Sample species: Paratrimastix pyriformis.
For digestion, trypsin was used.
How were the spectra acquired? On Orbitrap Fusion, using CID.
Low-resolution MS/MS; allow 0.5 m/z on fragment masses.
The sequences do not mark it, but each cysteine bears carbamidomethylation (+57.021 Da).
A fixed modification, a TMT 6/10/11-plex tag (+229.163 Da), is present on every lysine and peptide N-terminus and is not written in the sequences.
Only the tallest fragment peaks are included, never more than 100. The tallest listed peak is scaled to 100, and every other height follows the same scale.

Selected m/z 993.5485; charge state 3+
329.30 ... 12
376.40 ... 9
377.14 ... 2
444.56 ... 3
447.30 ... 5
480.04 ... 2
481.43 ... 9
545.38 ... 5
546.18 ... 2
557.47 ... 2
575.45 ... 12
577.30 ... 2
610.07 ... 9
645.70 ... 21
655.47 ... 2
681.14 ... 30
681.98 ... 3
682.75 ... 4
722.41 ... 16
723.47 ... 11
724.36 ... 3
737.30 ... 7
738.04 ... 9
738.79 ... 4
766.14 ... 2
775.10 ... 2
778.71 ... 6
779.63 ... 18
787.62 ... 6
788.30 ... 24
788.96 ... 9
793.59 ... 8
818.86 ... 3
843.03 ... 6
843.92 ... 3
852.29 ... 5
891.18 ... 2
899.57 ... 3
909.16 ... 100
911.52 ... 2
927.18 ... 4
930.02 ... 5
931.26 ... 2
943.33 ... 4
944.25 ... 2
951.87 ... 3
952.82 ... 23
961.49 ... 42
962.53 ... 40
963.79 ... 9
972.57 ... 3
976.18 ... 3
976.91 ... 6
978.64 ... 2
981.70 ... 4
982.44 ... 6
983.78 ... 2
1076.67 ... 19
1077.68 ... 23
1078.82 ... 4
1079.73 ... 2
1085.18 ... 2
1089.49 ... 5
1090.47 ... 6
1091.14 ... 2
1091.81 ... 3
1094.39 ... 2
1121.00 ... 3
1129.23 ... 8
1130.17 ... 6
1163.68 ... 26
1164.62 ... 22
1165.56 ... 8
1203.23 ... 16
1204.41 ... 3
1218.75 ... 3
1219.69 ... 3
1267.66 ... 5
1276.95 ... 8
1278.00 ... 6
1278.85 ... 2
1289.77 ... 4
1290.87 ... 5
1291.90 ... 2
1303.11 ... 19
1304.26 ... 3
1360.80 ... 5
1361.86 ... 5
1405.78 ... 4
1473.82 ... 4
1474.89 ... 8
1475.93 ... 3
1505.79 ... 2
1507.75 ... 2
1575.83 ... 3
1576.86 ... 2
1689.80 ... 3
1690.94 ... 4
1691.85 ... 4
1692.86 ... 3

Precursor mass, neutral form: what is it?
2977.624 Da, which is the difference m/z − 1.00728 multiplied by 3.

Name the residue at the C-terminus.
Residue: lysine (K).

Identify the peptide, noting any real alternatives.
VPASAYSAIEAALTQLSDPAAFQAK [0.99]

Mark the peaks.
376.40 = y1, 447.30 = y2, 575.45 = y3, 722.41 = y4, 793.59 = y5, 961.49 = y7, 481.43 = y7^2+, 1076.67 = y8, 1163.68 = y9, 1505.79 = y12, 329.30 = b1, 655.47 = b5, 1218.75 = b10, 610.07 = b10^2+, 1289.77 = b11, 645.70 = b11^2+, 1360.80 = b12, 681.14 = b12^2+, 1473.82 = b13, 788.30 = b14^2+, 1129.23 = b21^2+, 843.03 = b15-H2O^2+, 899.57 = b16-H2O^2+, 1164.62 = y9 isotope, 1361.86 = b12 isotope

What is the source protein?
Bifunctional protein FolD (PAPYR_7243, A0ABQ8UHG2), residues 205 to 229.

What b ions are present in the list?
b1, b5, b10, b11, b12, b13, b14 and b21.